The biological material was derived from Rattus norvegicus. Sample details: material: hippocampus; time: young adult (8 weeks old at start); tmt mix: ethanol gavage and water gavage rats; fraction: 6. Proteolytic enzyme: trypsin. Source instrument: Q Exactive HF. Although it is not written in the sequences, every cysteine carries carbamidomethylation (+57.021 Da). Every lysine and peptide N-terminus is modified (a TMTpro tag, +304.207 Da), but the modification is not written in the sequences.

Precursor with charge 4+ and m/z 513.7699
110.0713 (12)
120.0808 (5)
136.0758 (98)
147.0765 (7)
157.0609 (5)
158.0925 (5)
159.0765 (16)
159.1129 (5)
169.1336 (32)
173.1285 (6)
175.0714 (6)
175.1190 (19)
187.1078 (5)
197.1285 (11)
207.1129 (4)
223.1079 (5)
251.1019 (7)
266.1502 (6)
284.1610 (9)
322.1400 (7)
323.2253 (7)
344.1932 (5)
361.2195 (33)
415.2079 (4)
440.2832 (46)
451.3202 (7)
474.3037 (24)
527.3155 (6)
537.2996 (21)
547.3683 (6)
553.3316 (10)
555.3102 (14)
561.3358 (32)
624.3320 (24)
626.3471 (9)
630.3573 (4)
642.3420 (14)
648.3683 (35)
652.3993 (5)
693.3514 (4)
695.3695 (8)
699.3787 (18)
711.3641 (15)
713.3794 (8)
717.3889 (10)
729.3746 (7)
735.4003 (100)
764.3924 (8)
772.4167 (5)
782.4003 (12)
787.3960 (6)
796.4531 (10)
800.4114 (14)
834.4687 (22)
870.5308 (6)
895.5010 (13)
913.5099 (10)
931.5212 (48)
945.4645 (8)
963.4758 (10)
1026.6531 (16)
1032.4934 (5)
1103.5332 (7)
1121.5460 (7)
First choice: SAYSSYSAPVSSSLSVR
Confidence: probable, 95%
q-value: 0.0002
Organism: Rattus norvegicus
Observed mass: 2051.050 Da
Stretches of unproven order: S1-Y3, S7-A8, S15-V16
Marked peaks:
- y1, 175.1190
- y3, 361.2195
- y4, 474.3037
- y5, 561.3358
- y6, 648.3683
- y7, 735.4003
- y8, 834.4687
- y9, 931.5212
- b3, 626.3471
- b4, 713.3794
- b5, 800.4114
- b6, 963.4758
- b8, 1121.5460
- y1-NH3, 158.0925
- y3-NH3, 344.1932
- y6-H2O, 630.3573
- y7-H2O, 717.3889
- y9-H2O, 913.5099
- b4-H2O, 695.3695
- b5-H2O, 782.4003
- b6-H2O, 945.4645
- b7-H2O, 1032.4934
- b8-H2O, 1103.5332
- a5, 772.4167
- internal-SS-CO, 147.0765
- internal-SS-H2O, 157.0609
- internal-SA, 159.0765
- internal-VS-CO, 159.1129
- internal-PV-CO, 169.1336
- internal-SS, 175.0714
- internal-VS, 187.1078
- internal-PV, 197.1285
- internal-YS-CO, 223.1079
- internal-YS, 251.1019
- internal-PVS-H2O, 266.1502
- internal-PVS, 284.1610
- internal-AYS, 322.1400
- Y immonium, 136.0758